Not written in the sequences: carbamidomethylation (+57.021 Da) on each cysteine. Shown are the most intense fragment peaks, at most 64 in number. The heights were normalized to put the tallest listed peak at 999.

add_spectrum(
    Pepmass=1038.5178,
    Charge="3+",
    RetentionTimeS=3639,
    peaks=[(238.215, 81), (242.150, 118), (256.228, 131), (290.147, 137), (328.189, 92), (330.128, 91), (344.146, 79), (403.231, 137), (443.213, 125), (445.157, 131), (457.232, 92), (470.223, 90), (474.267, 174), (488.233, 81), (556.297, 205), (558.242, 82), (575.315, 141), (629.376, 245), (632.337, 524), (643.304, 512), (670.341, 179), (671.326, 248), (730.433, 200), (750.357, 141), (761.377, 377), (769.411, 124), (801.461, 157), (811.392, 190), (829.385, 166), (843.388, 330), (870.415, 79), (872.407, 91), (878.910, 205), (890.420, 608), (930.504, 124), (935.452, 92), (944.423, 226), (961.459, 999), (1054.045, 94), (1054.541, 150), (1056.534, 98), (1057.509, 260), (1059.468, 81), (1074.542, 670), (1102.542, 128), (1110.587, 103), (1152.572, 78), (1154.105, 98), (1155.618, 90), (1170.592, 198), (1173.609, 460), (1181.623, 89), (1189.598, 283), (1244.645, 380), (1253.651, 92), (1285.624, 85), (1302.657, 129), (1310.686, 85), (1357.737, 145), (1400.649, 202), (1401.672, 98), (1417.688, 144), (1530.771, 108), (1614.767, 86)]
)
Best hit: VVEDLDGTDLLDDVDAALAVLAEEGTALDR
Chance of being right: 0.99
Chemical formula: C132H217N33O53
Monoisotopic mass: 3112.5299 Da
Error: +0.5 ppm
Matched intensity: 61%
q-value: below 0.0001
Protein: Dienelactone hydrolase domain-containing protein (FRAAL1029, Q0RRX1)
Annotated peaks:
mz,ion
290.147,y2
328.189,b3
330.128,DDV internal
344.146,VED internal
403.231,y3
443.213,b4
445.157,DDVD internal
457.232,VEDL internal
474.267,y4
556.297,b5
575.315,y5
632.337,y6
671.326,b6
761.377,y7
811.392,b8-H2O
829.385,b8
872.407,y8-H2O
890.420,y8
944.423,b9
961.459,y9
1056.534,y10-H2O
1057.509,b10
1074.542,y10
1152.572,b11-H2O
1170.592,b11
1173.609,y11
1244.645,y12
1285.624,b12
1357.737,y13
1400.649,b13

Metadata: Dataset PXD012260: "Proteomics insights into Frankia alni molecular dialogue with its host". Sample origin: Frankia alni ACN14a. Conditions of this sample: strain: ACN14a. The sample was digested using trypsin. The instrument in this experiment was Q Exactive.